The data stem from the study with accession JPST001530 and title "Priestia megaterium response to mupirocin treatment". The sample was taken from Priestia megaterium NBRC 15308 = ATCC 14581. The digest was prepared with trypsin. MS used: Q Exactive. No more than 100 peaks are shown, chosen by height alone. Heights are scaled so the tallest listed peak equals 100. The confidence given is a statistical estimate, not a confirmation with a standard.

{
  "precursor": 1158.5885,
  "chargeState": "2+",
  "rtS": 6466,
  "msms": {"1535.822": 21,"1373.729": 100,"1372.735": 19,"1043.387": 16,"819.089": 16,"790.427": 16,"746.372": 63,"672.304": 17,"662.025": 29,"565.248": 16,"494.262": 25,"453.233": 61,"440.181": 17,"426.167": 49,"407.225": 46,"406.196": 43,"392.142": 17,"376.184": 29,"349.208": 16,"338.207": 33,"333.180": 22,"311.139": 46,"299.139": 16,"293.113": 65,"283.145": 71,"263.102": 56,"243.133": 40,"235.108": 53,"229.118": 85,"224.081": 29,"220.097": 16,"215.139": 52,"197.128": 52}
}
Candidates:
#1 EILDFYYPTTTLLSFYTTK - 90%
Elemental formula: C112H162N20O33; Monoisotopic mass: 2315.1613 Da; Error: +0.5 ppm; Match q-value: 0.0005; Source protein: Amidase enhancer domain protein (lytB, A0A0B6AHN6); Protein positions: 411-429; Protein's organism: Priestia megaterium
Ions assigned:
349.208  y3
746.372  y6
1372.735  y12
243.133  b2
494.262  y4-H2O
338.207  b3-H2O
453.233  b4-H2O
215.139  a2
376.184  int. LDF
426.167  int. DFY